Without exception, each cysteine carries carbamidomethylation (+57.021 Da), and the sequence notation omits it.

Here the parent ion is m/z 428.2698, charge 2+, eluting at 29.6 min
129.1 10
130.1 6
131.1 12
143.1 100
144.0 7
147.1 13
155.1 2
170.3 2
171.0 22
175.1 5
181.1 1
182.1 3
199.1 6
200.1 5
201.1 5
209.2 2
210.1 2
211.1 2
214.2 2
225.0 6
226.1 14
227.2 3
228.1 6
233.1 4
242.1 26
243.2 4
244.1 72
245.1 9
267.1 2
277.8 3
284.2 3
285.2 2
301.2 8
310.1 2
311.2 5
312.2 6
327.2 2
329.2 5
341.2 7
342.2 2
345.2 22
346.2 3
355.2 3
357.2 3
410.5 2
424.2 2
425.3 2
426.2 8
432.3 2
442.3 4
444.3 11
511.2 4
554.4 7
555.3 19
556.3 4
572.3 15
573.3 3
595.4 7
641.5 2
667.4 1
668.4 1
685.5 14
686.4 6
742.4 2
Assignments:
147.1	y1
244.1	y2
345.2	y3
444.3	y4
572.3	y5
685.5	y6
171.0	b2
284.2	b3
511.2	b5
129.1	y1-H2O
226.1	y2-H2O
327.2	y3-H2O
426.2	y4-H2O
554.4	y5-H2O
555.3	y5-NH3
143.1	a2
556.3	y5-NH3 13C
573.3	y5 13C
686.4	y6 13C
Rank 1: GLLQVTPK (very strong)
PTMs: none; Explained intensity: 64%; Bond coverage: 6 of 7; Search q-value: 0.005; Protein match: Solute carrier family 26 member 3 (SLC26A3, A0A4X1V0U0); Taxon: Sus scrofa; Observed mass: 854.525 Da

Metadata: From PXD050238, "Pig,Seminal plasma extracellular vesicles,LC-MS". The sample derives from Sus scrofa domesticus. The peptides come from proteins digested with trypsin. Fragmentation: HCD; instrument: Orbitrap Fusion. Fragment tolerance: 0.5 m/z.